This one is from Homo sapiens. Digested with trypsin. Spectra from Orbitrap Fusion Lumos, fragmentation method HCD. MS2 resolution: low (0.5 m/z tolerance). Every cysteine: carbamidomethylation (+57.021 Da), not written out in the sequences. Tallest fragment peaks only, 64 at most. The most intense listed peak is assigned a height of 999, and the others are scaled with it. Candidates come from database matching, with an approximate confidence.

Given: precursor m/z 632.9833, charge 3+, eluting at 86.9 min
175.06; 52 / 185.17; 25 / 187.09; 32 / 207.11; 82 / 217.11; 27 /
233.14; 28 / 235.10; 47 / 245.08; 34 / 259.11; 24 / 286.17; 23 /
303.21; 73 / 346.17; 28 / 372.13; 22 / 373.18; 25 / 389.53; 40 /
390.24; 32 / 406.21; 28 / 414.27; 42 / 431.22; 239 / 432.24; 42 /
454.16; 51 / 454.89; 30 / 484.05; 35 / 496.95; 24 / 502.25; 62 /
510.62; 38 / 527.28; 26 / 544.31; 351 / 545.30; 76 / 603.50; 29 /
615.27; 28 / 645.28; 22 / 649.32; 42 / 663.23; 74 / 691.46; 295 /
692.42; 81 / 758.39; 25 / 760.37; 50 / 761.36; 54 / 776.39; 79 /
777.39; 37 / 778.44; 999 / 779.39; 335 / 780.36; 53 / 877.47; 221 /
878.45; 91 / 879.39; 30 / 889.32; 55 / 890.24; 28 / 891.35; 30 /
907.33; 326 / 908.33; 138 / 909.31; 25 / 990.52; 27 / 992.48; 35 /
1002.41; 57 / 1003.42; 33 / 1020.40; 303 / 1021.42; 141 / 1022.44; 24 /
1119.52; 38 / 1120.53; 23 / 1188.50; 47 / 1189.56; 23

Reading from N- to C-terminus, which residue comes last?
That is arginine (R).

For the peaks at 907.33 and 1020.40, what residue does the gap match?
The gap comes to 113.07. The residue that fits is leucine or isoleucine (L/I), residue mass 113.08.

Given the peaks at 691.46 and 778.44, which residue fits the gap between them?
They sit 86.98 apart, and that matches serine (S) (residue mass 87.03).

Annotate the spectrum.
y1+ 175.06, y2+ 303.21, y3+ 431.22, y4+ 544.31, y5+ 691.46, y5++ 346.17, y6+ 778.44, y7+ 877.47, y8+ 990.52, y14++ 891.35, b2+ 245.08, b3+ 373.18, b3++ 187.09, b4+ 502.25, b5+ 649.32, b7+ 907.33, b7++ 454.16, b8+ 1020.40, y2-NH3+ 286.17, y3-H2O++ 207.11, y4-NH3+ 527.28, b7-H2O+ 889.32, b8-H2O+ 1002.41, b10-H2O+ 1188.50, a2+ 217.11, y3+ M+1 432.24, y4+ M+1 545.30, y5+ M+1 692.42, y6+ M+1 779.39, y7+ M+1 878.45, b7-H2O+ M+1 890.24, b7+ M+1 908.33, b8+ M+1 1021.42

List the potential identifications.
DEKEFEELVSFIQQR
Match confidence: very strong

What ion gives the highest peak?
At m/z 778.44: y6+, corresponding to the last 6 residues (SFIQQR), charge 1+.